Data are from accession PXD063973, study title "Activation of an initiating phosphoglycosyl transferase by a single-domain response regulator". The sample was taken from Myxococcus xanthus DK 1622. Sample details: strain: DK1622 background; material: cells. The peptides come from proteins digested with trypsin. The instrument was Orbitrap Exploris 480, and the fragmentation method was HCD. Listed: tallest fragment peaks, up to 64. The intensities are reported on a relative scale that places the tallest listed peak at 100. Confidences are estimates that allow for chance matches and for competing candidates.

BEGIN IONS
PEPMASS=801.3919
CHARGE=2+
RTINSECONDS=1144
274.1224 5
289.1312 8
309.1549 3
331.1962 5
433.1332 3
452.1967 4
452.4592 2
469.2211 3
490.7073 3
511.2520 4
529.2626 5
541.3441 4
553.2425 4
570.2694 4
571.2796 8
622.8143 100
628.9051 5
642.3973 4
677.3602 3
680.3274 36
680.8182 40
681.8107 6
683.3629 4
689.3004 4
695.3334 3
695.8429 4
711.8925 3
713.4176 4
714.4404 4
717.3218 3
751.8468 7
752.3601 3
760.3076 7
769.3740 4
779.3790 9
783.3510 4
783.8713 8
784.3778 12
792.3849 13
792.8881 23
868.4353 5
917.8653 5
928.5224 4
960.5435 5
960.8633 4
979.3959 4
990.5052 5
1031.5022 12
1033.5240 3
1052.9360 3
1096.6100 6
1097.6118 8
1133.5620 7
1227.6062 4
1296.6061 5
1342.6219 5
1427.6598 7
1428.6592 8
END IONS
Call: LEDGRYGQLTYMR
Probability correct: 0.99
Mods: none
Elemental formula: C69H108N20O22S
Calculated mass: 1600.7668 Da
Error: +1.5 ppm
Share of listed intensity explained: 55%
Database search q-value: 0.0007
Taxon: Myxococcus xanthus
Observed mass: 1600.769 Da
Explained peaks:
469.2211,y3 +YMR
570.2694,y4 +T
683.3629,y5 +L
868.4353,y7 +GQ
1031.5022,y8 +Y
622.8143,y10²⁺ +GR
680.3274,y11²⁺ +D
571.2796,b5
1133.5620,b10
1296.6061,b11 +Y
1427.6598,b12 +M
289.1312,y2-NH3
452.1967,y3-NH3
553.2425,y4-NH3
1227.6062,y10-NH3
1342.6219,y11-NH3
717.3218,b6-NH3
792.3849,p-H2O²⁺
792.8881,p-NH3²⁺
1428.6592,b12 13C
Probably mixed in: M(+15.99)DSTPTTSAAPAASPASQATPVAVR (3+), giving y5 541.3441, y6 642.3973, y9 928.5224, y11 1096.6100